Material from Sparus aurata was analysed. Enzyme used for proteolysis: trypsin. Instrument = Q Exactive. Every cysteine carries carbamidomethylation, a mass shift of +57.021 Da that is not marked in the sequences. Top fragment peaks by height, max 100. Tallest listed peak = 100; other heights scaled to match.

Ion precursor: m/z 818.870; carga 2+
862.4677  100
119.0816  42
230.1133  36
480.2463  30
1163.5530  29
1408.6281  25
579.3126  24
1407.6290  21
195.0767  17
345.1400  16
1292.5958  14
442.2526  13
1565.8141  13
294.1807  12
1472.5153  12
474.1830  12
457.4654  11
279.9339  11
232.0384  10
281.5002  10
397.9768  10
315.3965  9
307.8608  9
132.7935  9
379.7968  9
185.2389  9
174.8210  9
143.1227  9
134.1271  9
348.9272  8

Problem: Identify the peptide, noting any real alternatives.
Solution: TQDEGEDPSVVGEFK (99%)

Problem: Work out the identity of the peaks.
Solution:
- y2, 294.1807
- y4, 480.2463
- y5, 579.3126
- y8, 862.4677
- y11, 1163.5530
- y12, 1292.5958
- y13, 1407.6290
- b2, 230.1133
- b3, 345.1400
- b4, 474.1830
- y13 iso1, 1408.6281